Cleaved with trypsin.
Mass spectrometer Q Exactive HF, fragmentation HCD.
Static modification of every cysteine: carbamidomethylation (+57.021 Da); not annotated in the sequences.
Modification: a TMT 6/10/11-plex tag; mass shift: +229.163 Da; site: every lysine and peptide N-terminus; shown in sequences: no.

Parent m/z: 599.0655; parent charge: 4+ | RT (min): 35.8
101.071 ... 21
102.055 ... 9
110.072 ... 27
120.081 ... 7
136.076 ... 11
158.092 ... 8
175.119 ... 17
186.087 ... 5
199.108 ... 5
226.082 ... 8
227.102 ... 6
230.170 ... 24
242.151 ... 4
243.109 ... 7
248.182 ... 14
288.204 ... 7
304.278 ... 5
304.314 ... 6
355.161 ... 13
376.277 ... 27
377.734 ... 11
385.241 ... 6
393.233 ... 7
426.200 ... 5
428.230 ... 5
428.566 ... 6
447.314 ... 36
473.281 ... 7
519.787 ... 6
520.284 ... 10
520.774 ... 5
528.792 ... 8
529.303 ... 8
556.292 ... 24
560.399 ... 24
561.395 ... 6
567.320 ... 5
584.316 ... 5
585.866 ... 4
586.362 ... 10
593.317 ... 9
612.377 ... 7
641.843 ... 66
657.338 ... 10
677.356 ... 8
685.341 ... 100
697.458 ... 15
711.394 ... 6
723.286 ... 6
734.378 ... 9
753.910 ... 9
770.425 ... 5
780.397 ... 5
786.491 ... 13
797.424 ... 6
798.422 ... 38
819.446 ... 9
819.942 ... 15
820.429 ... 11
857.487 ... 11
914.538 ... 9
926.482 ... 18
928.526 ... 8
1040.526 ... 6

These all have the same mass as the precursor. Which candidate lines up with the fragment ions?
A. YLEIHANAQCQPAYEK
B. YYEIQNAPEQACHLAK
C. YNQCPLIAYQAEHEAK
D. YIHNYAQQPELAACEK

Answer: B, YYEIQNAPEQACHLAK.

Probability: 0.99
Fragment matches: Imm-Q at 101.071, Imm-E at 102.055, Imm-H at 110.072, Imm-Y at 136.076, internal NA-CO at 158.092, internal NA at 186.087, internal PE-CO at 199.108, internal PE at 227.102, intact tag at 230.170, internal IQ at 242.151, internal QN at 243.109, internal PEQ at 355.161, y1 at 376.277, b1 at 393.233, internal APEQ at 426.200, y9^3 at 428.230, y9^3+i at 428.566, y2 at 447.314, y7-NH3^2 at 520.284, y7^2 at 528.792, b2 at 556.292, y3 at 560.399, y8-H2O^2 at 584.316, y8^2 at 593.317, y9^2 at 641.843, a3 at 657.338, y10^2 at 677.356, b3 at 685.341, y4 at 697.458, internal PEQACH at 723.286, y11^2 at 734.378, a4 at 770.425, b4 at 798.422, y5 at 857.487, b5 at 926.482, y6 at 928.526, b6 at 1040.526